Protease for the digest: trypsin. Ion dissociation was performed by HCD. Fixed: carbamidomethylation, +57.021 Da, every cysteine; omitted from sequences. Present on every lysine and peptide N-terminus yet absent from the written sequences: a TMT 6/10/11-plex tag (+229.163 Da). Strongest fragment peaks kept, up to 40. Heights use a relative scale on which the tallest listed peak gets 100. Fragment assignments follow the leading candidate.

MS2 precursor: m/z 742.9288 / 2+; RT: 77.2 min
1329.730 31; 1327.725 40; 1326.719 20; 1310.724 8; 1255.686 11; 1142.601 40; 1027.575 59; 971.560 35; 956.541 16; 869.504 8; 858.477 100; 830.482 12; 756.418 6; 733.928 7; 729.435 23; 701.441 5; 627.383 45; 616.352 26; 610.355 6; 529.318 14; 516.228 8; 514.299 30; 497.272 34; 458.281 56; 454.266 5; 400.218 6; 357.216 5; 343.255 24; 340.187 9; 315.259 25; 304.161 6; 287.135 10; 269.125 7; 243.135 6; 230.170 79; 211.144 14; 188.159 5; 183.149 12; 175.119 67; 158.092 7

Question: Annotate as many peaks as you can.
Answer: 175.119 y1 | 304.161 y2 | 514.299 y4 | 627.383 y5 | 756.418 y6 | 869.504 y7 | 956.541 y8 | 1027.575 y9 | 1142.601 y10 | 343.255 b1 | 458.281 b2 | 529.318 b3 | 616.352 b4 | 729.435 b5 | 858.477 b6 | 971.560 b7 | 158.092 y1-NH3 | 287.135 y2-NH3 | 400.218 y3-NH3 | 497.272 y4-NH3 | 610.355 y5-NH3 | 315.259 a1 | 701.441 a5 | 830.482 a6 | 733.928 precursor-H2O++ | 183.149 internal IP-CO | 211.144 internal IP | 243.135 internal LE | 340.187 internal EIP | 230.170 whole tag

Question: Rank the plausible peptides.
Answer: IDASLEIPLER (99%)

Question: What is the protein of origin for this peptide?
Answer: Integrator complex subunit 13 (IntS13, Q8QZV7, Mus musculus), residues 437 to 447.

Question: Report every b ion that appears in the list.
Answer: b1, b2, b3, b4, b5, b6 and b7.

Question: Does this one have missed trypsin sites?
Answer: No, none.